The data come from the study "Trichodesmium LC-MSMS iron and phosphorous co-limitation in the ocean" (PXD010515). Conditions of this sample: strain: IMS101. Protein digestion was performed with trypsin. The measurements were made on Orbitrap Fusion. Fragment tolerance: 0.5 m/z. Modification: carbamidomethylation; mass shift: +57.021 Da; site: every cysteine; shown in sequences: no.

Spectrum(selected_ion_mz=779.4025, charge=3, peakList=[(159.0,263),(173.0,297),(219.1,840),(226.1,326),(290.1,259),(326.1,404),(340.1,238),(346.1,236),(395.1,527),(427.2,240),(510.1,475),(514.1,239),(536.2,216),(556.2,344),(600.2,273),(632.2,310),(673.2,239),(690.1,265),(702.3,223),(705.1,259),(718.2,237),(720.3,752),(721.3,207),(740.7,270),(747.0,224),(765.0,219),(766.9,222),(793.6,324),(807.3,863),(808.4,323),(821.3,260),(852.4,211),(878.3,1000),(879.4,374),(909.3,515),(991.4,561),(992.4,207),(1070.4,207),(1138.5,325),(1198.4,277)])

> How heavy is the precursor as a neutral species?
From (m/z − 1.00728) × 3 we get 2335.186 Da.

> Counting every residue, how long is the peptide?
The peptide is 21 residues long.

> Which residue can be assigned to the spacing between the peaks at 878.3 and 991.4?
The separation is 113.1, consistent with leucine or isoleucine (L/I) at residue mass 113.1.

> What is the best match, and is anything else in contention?
FAAPKPNQTDQFLASPIDTFK (firm)

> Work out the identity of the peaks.
395.1 → y3
510.1 → y4
720.3 → y6
807.3 → y7
878.3 → y8
991.4 → y9
1138.5 → y10
219.1 → b2
290.1 → b3
1070.4 → b10
536.2 → b10^2
1198.4 → b11
600.2 → b11^2
673.2 → b12^2
702.3 → y6-H2O
721.3 → y6 isotope
808.4 → y7 isotope
879.4 → y8 isotope
992.4 → y9 isotope

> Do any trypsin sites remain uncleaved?
None were missed.

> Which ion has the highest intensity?
At m/z 878.3 the ion is y8, which denotes the last 8 residues (ASPIDTFK), charge 1+.

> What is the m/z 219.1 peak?
Peak at m/z 219.1, assigned b2: the first 2 residues (FA), charge 1+.

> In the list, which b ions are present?
b2, b3, b10, b11 and b12.